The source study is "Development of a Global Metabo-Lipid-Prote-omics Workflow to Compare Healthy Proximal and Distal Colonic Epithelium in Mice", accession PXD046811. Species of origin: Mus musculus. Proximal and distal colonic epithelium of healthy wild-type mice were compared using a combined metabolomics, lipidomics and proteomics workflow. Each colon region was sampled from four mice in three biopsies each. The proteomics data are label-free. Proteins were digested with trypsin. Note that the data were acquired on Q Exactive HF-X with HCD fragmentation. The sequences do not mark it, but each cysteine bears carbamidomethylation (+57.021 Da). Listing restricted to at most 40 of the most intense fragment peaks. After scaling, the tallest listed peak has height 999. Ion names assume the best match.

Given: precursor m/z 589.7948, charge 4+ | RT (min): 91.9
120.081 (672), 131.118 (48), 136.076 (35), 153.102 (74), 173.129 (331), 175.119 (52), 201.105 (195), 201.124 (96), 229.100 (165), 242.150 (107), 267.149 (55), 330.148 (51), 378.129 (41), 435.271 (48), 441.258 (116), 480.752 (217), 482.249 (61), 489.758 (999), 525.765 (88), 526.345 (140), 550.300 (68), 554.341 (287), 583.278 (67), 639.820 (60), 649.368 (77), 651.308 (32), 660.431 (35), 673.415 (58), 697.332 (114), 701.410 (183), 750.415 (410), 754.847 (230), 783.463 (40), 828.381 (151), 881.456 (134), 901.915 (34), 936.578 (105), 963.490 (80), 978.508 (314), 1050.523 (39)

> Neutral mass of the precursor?
Taking the proton mass 1.00728 off the m/z and then multiplying by 4 gives 2355.150 Da.

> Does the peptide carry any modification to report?
No modification to report.

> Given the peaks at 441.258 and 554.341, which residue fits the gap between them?
That is a gap of 113.083, so it matches leucine or isoleucine (L/I) (residue mass 113.084).

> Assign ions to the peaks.
120.081,imm(F)
175.119,y1
378.129,internal FDD
441.258,b5
525.765,y9^2
526.345,a6
554.341,b6
583.278,y10^2
639.820,y11^2
651.308,y5
673.415,a7
701.410,b7
754.847,y13^2
828.381,y14^2
901.915,y15^2
1050.523,y9

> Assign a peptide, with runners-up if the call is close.
RGIGGIFFDDLDSPSKEEAFR
Confidence: high
Likely co-fragmented peptide: SIPMTVDFIR (2+), giving b2 201.124, y3 435.271, y4 550.300, y5 649.368, y6 750.415, y7 881.456, y8 978.508